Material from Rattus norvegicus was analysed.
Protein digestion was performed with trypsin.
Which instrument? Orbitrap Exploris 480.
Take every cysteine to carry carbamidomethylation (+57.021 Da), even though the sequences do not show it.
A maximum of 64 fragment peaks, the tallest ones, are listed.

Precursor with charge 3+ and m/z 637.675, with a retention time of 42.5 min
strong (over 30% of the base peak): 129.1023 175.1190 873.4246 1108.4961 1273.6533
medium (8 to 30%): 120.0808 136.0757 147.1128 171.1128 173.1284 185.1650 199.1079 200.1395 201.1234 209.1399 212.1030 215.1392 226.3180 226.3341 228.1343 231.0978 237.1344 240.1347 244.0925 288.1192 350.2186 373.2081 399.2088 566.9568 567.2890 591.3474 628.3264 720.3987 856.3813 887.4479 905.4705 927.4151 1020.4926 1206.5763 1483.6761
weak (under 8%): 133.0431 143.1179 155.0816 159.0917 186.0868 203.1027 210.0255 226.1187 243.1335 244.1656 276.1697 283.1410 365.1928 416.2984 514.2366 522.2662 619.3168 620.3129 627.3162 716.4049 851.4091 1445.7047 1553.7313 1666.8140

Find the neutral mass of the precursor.
The m/z less the proton mass (1.00728), all multiplied by 3, is 1910.003 Da.

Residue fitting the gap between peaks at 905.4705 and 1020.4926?
Gap 115.0221: aspartate (D), residue mass 115.0269.

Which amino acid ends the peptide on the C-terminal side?
R = arginine.

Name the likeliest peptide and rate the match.
LVHVQKWDGQETTLTR (0.99)

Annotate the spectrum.
175.1190: y1, 567.2890: y14^3 isotope, 185.1650: a2, 905.4705: y8, 566.9568: y14^3, 591.3474: y5, 1020.4926: y9, 350.2186: b3, 1206.5763: y10, 159.0917: immonium W, 1445.7047: y12-NH3, 276.1697: y2